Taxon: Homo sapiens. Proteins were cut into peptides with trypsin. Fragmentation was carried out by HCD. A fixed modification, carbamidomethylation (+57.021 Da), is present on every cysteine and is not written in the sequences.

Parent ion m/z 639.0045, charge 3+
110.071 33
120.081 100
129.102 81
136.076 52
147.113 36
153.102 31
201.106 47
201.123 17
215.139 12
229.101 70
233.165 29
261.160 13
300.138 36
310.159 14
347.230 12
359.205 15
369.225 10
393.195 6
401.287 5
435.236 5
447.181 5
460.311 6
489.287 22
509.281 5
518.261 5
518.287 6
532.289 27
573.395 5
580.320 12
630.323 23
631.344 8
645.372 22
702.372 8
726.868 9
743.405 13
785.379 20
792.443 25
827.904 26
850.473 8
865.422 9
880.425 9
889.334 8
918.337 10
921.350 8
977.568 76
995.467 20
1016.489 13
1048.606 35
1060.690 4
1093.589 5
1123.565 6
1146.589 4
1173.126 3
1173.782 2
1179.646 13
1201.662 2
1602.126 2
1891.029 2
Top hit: FRLDIFKDFQEETVK
Confidence: very high, 99%
Next best: -
Modified residues: none
Protein match: La-related protein 1 (LARP1, Q6PKG0)
Protein positions: 966-980
Protein's organism: Homo sapiens
Stretches of unproven order: F1-D4, F9-E12, T13-V14
Peak identities: 147.113 is y1 | 347.230 is y3 | 995.467 is y8 | 1123.565 is y9 | 532.289 is b4 | 645.372 is b5 | 792.443 is b6 | 518.287 is b8++ | 129.102 is y1-H2O | 509.281 is b8-H2O++ | 120.081 is Imm-F